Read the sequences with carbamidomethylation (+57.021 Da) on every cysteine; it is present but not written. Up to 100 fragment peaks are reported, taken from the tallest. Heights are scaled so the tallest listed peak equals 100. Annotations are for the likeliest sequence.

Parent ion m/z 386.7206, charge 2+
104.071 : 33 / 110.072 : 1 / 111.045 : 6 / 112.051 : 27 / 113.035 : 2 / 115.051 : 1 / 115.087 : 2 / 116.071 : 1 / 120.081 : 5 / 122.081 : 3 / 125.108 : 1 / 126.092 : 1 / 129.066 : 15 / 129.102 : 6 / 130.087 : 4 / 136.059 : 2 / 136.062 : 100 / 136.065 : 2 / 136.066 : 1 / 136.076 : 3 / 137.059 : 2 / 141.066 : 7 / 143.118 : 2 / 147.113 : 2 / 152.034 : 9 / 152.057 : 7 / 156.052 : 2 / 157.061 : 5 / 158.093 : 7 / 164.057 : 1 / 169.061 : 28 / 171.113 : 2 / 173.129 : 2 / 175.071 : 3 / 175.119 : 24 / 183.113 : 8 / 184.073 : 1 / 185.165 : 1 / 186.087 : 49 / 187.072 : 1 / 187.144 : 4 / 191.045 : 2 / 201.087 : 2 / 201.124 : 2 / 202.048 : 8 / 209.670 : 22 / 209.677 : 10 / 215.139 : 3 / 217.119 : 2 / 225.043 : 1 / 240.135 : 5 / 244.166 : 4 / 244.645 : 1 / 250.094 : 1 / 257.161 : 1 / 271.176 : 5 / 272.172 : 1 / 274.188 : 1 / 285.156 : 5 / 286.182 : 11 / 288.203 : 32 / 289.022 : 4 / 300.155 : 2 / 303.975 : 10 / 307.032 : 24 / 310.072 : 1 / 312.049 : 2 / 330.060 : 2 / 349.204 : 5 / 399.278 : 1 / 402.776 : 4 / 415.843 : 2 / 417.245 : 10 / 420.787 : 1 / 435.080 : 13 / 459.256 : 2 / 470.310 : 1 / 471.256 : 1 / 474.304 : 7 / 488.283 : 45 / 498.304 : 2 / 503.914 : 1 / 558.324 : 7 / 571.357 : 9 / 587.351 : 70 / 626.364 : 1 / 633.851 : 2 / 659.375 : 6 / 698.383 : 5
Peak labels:
a2+ 158.093
b2-NH3+ 169.061
y1+ 175.119
b2+ 186.087
y4++ 244.645
a3+ 257.161
y2-NH3+ 271.176
b3+ 285.156
y2+ 288.203
int VAE 300.155
y6-H2O++ 349.204
y3+ 417.245
y4-NH3+ 471.256
y4+ 488.283
y5+ 587.351
y6-NH3+ 698.383
Peptide call: GQVAELR (good)
Mods: none
Molecular formula: C32H57N11O11
Precursor mass error: +3.5 ppm
Backbone bonds with an ion: 5 of 6
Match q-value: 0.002
Observed mass: 771.427 Da

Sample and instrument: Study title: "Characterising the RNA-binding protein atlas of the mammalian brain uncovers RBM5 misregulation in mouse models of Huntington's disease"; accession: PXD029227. Sample origin: Mus musculus. Sample conditions: material: brain hemisphere dissociated cells; genotype: wild type (R6/2 littermate); treatment: not cross-linked; extract: oligo(dT) pull-down of RNA-bound peptides; method: Q Exactive HF, C18 nanoLC, DDA. Digestion: trypsin. The method of fragmentation was HCD.